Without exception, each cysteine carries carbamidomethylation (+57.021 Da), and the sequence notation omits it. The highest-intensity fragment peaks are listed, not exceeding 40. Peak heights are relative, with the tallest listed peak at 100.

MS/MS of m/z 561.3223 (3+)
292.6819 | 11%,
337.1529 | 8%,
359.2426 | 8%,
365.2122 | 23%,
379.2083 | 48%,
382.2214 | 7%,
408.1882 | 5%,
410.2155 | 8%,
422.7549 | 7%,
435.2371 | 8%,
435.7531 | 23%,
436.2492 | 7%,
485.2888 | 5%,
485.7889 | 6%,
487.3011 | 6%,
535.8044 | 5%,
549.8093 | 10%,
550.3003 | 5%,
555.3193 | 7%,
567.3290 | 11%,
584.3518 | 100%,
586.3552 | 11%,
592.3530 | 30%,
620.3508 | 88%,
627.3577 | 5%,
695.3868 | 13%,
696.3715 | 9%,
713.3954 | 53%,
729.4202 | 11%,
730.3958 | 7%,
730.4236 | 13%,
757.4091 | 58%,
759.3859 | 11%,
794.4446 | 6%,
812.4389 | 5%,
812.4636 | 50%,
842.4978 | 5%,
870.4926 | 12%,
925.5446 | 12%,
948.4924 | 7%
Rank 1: VN(-nh3)GRPLHLVEPQALR - moderate, 70%; or something else - very low, 30%
Measured neutral mass: 1680.945 Da
Annotated peaks: 359.24 (y(3)), 487.30 (y(4)), 584.35 (y(5)), 292.68 (y(5)^2), 713.40 (y(6)), 812.46 (y(7)), 925.54 (y(8)), 410.22 (b(4)), 620.35 (b(6)), 757.41 (b(7)), 379.21 (b(7)^2), 870.49 (b(8)), 435.75 (b(8)^2), 485.29 (b(9)^2), 549.81 (b(10)^2), 567.33 (y(5)-NH3), 695.39 (y(6)-H2O), 696.37 (y(6)-NH3), 794.44 (y(7)-H2O), 382.22 (a(4)), 729.42 (a(7)), 842.50 (a(8)), 555.32 (p-H2O^3), 485.79 (b(9)^2 M+1)

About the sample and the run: Origin (species): Adineta vaga. Sample details: material: whole animal soluble protein extract. Digestion enzyme: trypsin. The experiment used timsTOF Pro as its mass spectrometer.